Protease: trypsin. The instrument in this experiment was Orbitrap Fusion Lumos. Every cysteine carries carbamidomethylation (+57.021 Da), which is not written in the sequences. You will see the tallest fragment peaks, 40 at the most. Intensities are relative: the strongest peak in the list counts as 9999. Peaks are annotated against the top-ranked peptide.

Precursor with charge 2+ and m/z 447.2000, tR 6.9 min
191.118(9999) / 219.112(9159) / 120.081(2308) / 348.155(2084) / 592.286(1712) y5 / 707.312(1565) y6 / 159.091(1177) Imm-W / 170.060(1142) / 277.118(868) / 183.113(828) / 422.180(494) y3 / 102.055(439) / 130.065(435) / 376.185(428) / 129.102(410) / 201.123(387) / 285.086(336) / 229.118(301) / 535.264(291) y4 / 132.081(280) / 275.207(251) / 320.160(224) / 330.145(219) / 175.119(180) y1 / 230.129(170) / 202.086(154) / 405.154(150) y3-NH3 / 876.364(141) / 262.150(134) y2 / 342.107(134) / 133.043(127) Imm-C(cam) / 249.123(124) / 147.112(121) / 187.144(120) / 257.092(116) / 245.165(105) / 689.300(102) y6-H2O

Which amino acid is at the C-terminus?
Arginine [R].

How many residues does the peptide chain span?
It has 7 residues.

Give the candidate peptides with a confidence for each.
WDGLCSR
Reliability: firm
Other candidates: none found

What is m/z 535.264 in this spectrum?
m/z 535.264 = y4; the last 4 residues (LCSR), charge 1+.

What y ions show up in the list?
y1, y2, y3, y4, y5 and y6.